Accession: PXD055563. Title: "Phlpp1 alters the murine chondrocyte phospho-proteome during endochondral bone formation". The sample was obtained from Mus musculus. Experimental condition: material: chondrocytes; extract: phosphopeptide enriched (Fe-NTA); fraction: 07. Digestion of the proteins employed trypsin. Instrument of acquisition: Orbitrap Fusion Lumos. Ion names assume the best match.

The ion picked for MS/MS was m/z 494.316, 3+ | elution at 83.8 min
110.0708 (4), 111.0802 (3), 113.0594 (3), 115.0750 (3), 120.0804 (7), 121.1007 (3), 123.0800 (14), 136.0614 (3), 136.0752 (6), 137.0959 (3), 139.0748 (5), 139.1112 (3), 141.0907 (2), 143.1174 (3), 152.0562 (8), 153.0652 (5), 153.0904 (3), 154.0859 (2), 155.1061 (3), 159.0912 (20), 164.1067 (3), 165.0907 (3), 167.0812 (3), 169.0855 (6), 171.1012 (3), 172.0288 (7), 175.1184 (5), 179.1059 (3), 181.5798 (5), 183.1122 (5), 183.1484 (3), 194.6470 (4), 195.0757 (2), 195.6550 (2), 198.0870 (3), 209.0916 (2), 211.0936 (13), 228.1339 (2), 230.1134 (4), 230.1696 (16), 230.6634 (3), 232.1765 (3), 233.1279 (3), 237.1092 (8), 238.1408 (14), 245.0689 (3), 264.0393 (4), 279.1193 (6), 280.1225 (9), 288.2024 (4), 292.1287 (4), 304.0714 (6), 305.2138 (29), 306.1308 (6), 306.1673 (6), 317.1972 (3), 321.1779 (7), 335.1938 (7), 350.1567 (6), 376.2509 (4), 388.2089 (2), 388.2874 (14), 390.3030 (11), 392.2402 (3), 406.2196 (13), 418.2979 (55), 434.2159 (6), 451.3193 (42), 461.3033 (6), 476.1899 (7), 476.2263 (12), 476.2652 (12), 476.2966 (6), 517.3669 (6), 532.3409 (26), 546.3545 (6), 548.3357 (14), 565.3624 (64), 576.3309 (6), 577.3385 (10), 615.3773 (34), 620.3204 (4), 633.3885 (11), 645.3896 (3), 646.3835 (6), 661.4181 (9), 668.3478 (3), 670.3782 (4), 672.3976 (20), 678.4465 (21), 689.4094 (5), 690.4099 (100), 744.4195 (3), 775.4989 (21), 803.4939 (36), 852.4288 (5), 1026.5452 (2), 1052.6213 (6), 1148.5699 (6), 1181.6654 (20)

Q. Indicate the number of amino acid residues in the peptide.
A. Residues: 8.

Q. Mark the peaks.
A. y1 +K(+304.21) 451.3193, y2 +N 565.3624, y3 +L 678.4465, b1 +(+304.21)-L 418.2979, b2 +N 532.3409, b3 +T 633.3885, b4 +G 690.4099, b5 +I 803.4939, y2-NH3 548.3357, y3-NH3 661.4181, b3-H2O 615.3773, b4-H2O 672.3976, a1 390.3030, a5 775.4989, internal LN 228.1339, cleaved tag 305.2138

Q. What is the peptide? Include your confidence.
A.
* (+304.21)-LNTGILNK(+304.21) - almost certain

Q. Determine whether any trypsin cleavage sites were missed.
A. No, none.

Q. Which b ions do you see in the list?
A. b1, b2, b3, b4 and b5.

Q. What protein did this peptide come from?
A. DNA topoisomerase 1 (Top1, Q04750), residues 570 to 577.

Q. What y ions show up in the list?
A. y1, y2 and y3.